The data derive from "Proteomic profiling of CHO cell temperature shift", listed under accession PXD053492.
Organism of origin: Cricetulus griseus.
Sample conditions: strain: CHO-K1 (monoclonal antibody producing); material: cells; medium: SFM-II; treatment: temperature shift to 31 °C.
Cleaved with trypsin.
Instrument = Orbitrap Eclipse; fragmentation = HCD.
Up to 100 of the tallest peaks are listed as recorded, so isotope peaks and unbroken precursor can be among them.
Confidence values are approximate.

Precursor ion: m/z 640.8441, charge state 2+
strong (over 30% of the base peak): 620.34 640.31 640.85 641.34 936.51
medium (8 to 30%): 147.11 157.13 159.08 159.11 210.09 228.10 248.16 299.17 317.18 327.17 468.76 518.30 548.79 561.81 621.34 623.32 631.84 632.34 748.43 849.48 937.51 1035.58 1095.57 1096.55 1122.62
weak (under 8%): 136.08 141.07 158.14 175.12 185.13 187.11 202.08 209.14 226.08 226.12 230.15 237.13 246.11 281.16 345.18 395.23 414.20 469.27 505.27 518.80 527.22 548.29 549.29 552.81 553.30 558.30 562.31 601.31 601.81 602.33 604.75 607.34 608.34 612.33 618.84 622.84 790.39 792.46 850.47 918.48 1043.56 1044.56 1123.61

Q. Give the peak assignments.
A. 641.34: parent++ isotope; 640.85: parent++; 936.51: y8; 620.34: y5; 228.10: b3-H2O; 937.51: y8 isotope; 147.11: y1; 849.48: y7; 561.81: y10++; 248.16: y2; 631.84: parent-H2O++; 468.76: y8++; 159.11: internal-SV-CO; 748.43: y6; 327.17: b4-H2O; 621.34: y5 isotope; 159.08: b2; 632.34: parent-H2O++ isotope; 1122.62: y10; 317.18: a4; 518.30: y9++; 1035.58: y9; 562.31: y10++ isotope; 395.23: y3; 552.81: y10-H2O++; 187.11: internal-SV; 230.15: y2-H2O; 602.33: y5-H2O; 469.27: y8++ isotope; 612.33: y11++; 414.20: b5-H2O; 141.07: b2-H2O; 246.11: b3; 553.30: y10-NH3++; 226.12: internal-PQ; 505.27: y4-H2O; 345.18: b4; 518.80: y9++ isotope

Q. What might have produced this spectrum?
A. GTSVSTKPQFTK (almost certain)

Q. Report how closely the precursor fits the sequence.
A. The m/z should be 640.8459 in theory, so the error is -2.8 ppm.